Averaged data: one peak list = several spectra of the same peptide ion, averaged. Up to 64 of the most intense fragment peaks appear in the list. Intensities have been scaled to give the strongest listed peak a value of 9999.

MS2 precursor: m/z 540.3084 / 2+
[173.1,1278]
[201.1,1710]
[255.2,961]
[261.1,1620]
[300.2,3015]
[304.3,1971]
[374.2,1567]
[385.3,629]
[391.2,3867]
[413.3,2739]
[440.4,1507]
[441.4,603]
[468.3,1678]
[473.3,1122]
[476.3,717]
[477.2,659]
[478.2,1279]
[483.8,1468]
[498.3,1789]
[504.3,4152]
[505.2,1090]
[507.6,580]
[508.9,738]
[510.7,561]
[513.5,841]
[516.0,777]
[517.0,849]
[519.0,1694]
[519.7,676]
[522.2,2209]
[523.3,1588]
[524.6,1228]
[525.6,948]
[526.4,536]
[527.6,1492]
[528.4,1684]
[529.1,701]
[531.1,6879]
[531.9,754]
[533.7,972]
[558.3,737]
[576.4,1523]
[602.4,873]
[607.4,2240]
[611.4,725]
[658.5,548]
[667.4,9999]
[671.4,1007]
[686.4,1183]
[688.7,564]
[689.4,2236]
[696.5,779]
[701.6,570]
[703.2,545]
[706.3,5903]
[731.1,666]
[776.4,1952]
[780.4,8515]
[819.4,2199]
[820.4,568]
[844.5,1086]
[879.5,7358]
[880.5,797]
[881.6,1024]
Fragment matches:
173.1	a2
201.1	b2
300.2	b3
304.3	y2
374.2	y3-NH3
385.3	a4
391.2	y3
413.3	b4
440.4	y7(2+)
504.3	y4
505.2	y4 13C
531.1	parent-H2O(2+)
558.3	b5-H2O
576.4	b5
667.4	y5
671.4	b6-H2O
689.4	b6
776.4	b7
780.4	y6
879.5	y7
880.5	y7 13C
ID: SLVIYISER
Probability correct: 0.99
Competing matches: nothing close
Elemental formula: C49H82N12O15
Calculated mass: 1078.6023 Da
Matched intensity: 56%
Bond coverage: 6 of 8
Protein: Probable coatomer subunit gamma (sec21, P87140)
Position in protein: 581-589
Residues whose order the peaks leave open: S1-L2, E8-R9

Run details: In terms of species, the sample is from Schizosaccharomyces pombe. Fragmentation technique: CID. Low-resolution MS/MS; allow 0.5 m/z on fragment masses.